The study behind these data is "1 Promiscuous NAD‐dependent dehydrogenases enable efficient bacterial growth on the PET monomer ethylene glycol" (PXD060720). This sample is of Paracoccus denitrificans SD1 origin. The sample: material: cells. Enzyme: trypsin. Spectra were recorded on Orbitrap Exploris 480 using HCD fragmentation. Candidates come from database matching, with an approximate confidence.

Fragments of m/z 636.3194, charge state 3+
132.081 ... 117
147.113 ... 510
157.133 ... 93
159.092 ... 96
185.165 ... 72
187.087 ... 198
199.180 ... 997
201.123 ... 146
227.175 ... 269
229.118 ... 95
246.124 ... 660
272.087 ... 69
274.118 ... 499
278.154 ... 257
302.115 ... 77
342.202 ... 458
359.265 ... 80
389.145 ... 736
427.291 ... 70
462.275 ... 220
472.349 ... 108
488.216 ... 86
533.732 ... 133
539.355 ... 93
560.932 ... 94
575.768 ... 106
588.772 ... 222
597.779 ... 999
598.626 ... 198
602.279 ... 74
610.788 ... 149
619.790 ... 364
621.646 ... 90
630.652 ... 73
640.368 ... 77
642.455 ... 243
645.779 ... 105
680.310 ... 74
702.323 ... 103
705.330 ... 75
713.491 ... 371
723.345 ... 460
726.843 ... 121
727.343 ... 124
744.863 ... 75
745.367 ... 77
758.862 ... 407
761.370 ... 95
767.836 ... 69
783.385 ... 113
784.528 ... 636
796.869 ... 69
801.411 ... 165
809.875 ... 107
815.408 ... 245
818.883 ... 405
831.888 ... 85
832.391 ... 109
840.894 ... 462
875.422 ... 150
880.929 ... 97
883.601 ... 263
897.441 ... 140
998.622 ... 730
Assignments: 147.11 y1+ +K, 278.15 y2+ +M, 274.12 b2+ +WS, 246.12 a2+, 630.65 prec-NH3+++, 159.09 imm(W)
Ranked matches: {"WSGTEVTVDGEELLIMK": "60%"}
Neutral mass: 1905.936 Da
Probable co-eluting peptide: SWDVAAGILLVK (2+, m/z 636.37): 359.27 y3+, 389.15 b3+, 472.35 y4+, 488.22 b4+, 642.46 y6+, 713.49 y7+, 784.53 y8+, 883.60 y9+, 998.62 y10+